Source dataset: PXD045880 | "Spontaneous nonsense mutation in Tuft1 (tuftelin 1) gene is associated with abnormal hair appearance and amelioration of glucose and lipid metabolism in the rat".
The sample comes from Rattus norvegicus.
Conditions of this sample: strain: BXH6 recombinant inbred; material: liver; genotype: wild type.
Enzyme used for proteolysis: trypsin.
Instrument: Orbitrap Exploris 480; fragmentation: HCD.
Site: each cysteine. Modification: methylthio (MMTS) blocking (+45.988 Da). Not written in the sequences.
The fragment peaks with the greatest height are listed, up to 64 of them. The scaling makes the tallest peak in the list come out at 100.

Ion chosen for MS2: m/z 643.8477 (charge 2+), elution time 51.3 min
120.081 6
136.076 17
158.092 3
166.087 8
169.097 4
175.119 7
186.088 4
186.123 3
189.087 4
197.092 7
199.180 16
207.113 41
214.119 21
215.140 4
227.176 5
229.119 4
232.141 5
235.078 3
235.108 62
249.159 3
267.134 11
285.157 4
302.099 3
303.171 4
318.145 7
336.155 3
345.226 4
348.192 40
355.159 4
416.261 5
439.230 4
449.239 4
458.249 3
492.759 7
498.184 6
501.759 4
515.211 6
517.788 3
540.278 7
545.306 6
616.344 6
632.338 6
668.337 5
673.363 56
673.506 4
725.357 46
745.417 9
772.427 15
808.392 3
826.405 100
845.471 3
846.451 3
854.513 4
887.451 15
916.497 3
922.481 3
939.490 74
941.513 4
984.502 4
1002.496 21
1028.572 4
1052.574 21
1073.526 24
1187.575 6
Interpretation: AYIITGQTYTR
Match confidence: highly likely, 90%
Alternative assignments: none close
Molecular formula: C58H91N15O18; Mass error: +11.0 ppm; Matched intensity: 58%; Backbone bonds with an ion: 8 of 10; Precursor neutral mass: 1285.681 Da; Stretches of unproven order: A1-Y2, Y9-T10
Identified fragments: 175.119 = y(1) | 439.230 = y(3) | 540.278 = y(4) | 668.337 = y(5) | 725.357 = y(6) | 826.405 = y(7) | 939.490 = y(8) | 1052.574 = y(9) | 235.108 = b(2) | 348.192 = b(3) | 158.092 = y(1)-NH3 | 808.392 = y(7)-H2O | 517.788 = y(9)-H2O^2 | 207.113 = a(2) | 186.088 = internal GQ | 199.180 = internal II-CO | 215.140 = internal IT | 227.176 = internal II | 136.076 = imm(Y)